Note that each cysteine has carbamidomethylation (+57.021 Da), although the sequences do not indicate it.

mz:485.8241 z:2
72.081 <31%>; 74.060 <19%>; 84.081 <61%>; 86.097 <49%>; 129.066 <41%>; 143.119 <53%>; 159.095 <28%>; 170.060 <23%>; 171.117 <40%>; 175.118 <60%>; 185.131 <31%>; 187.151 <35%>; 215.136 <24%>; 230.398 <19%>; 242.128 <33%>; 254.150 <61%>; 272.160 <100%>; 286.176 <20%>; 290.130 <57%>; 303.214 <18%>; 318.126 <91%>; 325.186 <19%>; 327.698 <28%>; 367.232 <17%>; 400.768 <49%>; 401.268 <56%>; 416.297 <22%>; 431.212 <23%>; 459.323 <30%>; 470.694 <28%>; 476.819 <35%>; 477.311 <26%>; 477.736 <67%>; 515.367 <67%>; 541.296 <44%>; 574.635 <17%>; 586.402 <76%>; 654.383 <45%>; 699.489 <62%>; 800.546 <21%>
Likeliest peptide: GLTLAVLKR
Confidence: 0.99
Chemical formula: C44H83N13O11 | Precursor error: +0.2 ppm | Share of listed intensity explained: 51% | Bonds covered: 7 of 8 | Protein match: H1.7 linker histone, pseudo (A0A9L0T5M4) | Location: 53-61 | Species: Equus caballus | Precursor neutral mass: 969.634 Da | Order taken from the database: G1-L2
What each peak is: {"immonium V": 72.08, "immonium T": 74.06, "immonium K-17": 84.08, "immonium L/I": 86.10, "a2": 143.12, "y1": 175.12, "b3-18": 254.15, "b3": 272.16, "int. TLA": 286.18, "y2": 303.21, "b4-18": 367.23, "y7^2+": 400.77, "y3": 416.30, "prec-18^2+": 476.82, "prec-17^2+": 477.31, "y4": 515.37, "y5": 586.40, "y6": 699.49}

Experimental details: The sample comes from Equus caballus. Conditions of this sample: material: spermatozoa; method: reversed-phase UHPLC, positive ESI, Q-TOF, auto MS/MS, label-free. Protein cleavage by trypsin. Peptides were fragmented with CID.